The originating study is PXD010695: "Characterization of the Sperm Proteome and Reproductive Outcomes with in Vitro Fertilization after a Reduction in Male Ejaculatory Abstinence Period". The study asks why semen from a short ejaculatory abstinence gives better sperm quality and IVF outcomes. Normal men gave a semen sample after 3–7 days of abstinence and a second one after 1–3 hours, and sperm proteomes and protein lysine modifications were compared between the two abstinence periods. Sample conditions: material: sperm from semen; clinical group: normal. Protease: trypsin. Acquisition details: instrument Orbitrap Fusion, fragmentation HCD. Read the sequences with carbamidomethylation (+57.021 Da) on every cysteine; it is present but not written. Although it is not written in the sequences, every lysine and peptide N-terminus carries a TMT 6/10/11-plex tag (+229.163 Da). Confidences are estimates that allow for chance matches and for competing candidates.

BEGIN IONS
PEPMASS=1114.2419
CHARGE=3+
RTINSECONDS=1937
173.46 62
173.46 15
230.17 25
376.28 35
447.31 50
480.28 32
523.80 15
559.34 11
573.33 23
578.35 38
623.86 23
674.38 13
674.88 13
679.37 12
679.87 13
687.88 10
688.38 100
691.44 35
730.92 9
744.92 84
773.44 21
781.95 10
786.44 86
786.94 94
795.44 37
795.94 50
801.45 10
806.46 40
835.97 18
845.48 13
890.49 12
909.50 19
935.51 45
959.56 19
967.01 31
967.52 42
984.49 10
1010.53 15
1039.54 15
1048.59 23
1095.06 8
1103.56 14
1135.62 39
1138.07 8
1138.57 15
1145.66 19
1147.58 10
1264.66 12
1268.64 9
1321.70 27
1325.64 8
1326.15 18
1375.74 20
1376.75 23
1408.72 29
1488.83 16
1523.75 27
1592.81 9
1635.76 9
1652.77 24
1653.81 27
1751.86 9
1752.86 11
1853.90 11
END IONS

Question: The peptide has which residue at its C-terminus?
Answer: Lysine, written K.

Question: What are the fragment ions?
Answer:
376.28,y_1
447.31,y_2
578.35,y_3
691.44,y_4
806.46,y_5
935.51,y_6
1048.59,y_7
1135.62,y_8
1264.66,y_9
1321.70,y_10
1408.72,y_11
1523.75,y_12
1751.86,y_14
959.56,b_4
480.28,b_4^2
523.80,b_5^2
1145.66,b_6
573.33,b_6^2
623.86,b_7^2
1375.74,b_8
688.38,b_8^2
1488.83,b_9
744.92,b_9^2
795.44,b_10^2
909.50,b_12^2
967.01,b_13^2
1010.53,b_14^2
1103.56,b_16^2
1325.64,b_20^2
1635.76,y_13-NH3
679.37,b_8-H2O^2
786.44,b_10-H2O^2
835.97,b_11-H2O^2
1138.07,b_17-H2O^2
1138.57,b_17-NH3^2
230.17,whole tag
679.87,b_8-H2O^2 M+1
786.94,b_10-H2O^2 M+1
795.94,b_10^2 M+1
967.52,b_13^2 M+1
1326.15,b_20^2 M+1
1376.75,b_8 M+1
1752.86,y_14 M+1

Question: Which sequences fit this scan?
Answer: KQEDSVTELTVEDSGESLEDLMAK
Match confidence: 99%

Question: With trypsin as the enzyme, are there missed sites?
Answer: 1, after K1.

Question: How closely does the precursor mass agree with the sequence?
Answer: Compared with the calculated m/z (1114.2477), the error amounts to -5.2 ppm.